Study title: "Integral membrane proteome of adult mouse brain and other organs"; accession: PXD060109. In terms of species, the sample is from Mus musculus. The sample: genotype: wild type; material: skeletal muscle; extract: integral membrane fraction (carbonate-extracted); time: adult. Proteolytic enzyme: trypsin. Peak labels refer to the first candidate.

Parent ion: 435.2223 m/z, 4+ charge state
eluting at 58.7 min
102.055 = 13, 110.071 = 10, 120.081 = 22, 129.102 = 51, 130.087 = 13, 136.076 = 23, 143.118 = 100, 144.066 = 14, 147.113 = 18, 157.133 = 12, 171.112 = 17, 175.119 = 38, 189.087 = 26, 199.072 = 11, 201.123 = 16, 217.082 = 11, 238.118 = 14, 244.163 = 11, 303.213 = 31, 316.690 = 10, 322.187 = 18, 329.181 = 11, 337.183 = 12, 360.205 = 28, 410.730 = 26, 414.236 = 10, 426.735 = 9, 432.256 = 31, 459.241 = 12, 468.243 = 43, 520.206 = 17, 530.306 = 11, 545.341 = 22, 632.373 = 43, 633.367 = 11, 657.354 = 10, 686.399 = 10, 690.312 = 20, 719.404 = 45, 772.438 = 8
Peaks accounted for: 175.119 (y1 +R) | 303.213 (y2 +K) | 432.256 (y3 +E) | 545.341 (y4 +I) | 632.373 (y5 +S) | 316.690 (y5++) | 719.404 (y6 +S) | 360.205 (y6++) | 410.730 (y7++ +T) | 468.243 (y8++ +D) | 171.112 (b2 +GL) | 414.236 (b4 +KD) | 690.312 (b6 +M(+15.99)E) | 459.241 (y8-H2O++) | 143.118 (a2) | 189.087 (internal TS) | 199.072 (internal DT-H2O) | 201.123 (internal SI) | 217.082 (internal DT) | 520.206 (internal KDM(+15.99)E) | 102.055 (imm. E)
ID: GLKDM(+15.99)ELDTSSIEKR
How sure: 99%
Elemental formula: C71H124N20O28S
Calculated mass: 1736.8615 Da
Bonds covered: 11 of 14
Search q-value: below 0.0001
Protein's organism: Mus musculus
Measured neutral mass: 1736.860 Da